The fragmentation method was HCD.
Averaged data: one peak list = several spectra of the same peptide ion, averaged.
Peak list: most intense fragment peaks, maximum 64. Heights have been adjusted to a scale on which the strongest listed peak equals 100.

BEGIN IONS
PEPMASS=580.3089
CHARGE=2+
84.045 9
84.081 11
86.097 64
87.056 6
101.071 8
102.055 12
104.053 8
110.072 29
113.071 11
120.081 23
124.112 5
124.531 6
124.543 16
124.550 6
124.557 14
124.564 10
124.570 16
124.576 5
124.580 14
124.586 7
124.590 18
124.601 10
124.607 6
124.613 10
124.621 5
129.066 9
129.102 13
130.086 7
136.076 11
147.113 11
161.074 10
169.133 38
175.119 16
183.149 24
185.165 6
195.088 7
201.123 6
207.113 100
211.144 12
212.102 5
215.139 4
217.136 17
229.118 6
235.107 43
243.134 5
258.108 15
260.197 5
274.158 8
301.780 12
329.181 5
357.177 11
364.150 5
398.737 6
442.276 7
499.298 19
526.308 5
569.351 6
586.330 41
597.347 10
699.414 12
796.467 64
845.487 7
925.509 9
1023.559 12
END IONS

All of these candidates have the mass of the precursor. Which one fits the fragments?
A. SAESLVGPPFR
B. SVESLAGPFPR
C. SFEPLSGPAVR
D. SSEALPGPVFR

SFEPLSGPAVR, option C. Series b and y, matched ions: 1 for A, 1 for B, 10 for C and 1 for D.

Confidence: near certain
Peak identities: 84.045 = immonium E-H2O | 86.097 = immonium L/I | 102.055 = immonium E | 120.081 = immonium F | 175.119 = y1 | 183.149 = PL-CO internal | 201.123 = LS internal | 207.113 = a2 | 211.144 = PL internal | 235.107 = b2 | 364.150 = b3 | 398.737 = y8++ | 442.276 = y4 | 499.298 = y5 | 586.330 = y6 | 699.414 = y7 | 796.467 = y8 | 925.509 = y9